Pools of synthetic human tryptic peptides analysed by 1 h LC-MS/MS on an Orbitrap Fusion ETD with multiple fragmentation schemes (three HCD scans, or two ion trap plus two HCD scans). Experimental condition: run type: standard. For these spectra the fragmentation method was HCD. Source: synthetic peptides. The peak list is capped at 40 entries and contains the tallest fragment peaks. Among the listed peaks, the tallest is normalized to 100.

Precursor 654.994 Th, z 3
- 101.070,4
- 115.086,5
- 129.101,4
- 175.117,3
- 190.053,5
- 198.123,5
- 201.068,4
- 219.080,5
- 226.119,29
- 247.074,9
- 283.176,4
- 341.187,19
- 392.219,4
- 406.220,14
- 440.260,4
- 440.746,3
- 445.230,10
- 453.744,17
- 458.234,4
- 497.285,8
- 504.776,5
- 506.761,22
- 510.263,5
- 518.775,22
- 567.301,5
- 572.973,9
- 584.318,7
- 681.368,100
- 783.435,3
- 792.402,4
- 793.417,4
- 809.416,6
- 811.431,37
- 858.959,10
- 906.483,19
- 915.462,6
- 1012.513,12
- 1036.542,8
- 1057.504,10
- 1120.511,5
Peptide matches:
- MDPGKDKEGVPQPSGPPAR - 0.90
Chemical formula: C83H135N25O28S
Matched intensity: 61%
Backbone bonds with an ion: 8 of 18
Order not shown by the fragments: M1-D2, P3-V10, P16-A18
Fragment ions:
- 101.070,4 [Q immonium]
- 115.086,5 [none]
- 129.101,4 [none]
- 175.117,3 [y1]
- 190.053,5 [none]
- 198.123,5 [int. PQ-CO]
- 201.068,4 [none]
- 219.080,5 [a2]
- 226.119,29 [int. PQ]
- 247.074,9 [b2]
- 283.176,4 [int. PGK]
- 341.187,19 [y7^2+]
- 392.219,4 [none]
- 406.220,14 [none]
- 440.260,4 [y4]
- 440.746,3 [none]
- 445.230,10 [y9-NH3^2+]
- 453.744,17 [y9^2+]
- 458.234,4 [none]
- 497.285,8 [y5]
- 504.776,5 [none]
- 506.761,22 [none]
- 510.263,5 [none]
- 518.775,22 [none]
- 567.301,5 [none]
- 572.973,9 [y17^3+]
- 584.318,7 [y6]
- 681.368,100 [y7]
- 783.435,3 [none]
- 792.402,4 [y8-NH3]
- 793.417,4 [none]
- 809.416,6 [y8]
- 811.431,37 [none]
- 858.959,10 [y17^2+]
- 906.483,19 [y9]
- 915.462,6 [none]
- 1012.513,12 [none]
- 1036.542,8 [none]
- 1057.504,10 [b10]
- 1120.511,5 [none]